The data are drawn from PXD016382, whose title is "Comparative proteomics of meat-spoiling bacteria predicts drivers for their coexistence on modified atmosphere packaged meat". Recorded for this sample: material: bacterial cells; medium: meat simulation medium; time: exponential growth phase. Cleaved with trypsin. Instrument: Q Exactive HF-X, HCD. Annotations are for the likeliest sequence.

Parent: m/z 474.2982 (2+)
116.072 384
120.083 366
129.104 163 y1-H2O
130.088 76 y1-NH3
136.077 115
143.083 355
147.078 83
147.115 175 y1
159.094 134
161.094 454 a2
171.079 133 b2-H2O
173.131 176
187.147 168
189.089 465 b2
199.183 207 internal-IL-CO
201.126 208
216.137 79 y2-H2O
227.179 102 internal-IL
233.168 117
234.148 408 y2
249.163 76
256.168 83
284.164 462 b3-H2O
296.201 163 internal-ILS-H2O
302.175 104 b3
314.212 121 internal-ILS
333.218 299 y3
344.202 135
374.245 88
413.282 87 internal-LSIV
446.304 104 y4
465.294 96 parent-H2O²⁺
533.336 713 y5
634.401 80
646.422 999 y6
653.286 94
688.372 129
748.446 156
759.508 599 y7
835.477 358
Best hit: STILSIVSK, 99%
Formula: C42H78N10O14 | Monoisotopic mass: 946.5699 Da | Backbone bonds with an ion: 7 of 8 | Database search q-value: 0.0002 | Order taken from the database: S1-T2
Probable second peptide in the scan: ISNFLNIK [z=2] - b2 201.126, y3 374.245, y5 634.401, y6 748.446, y7 835.477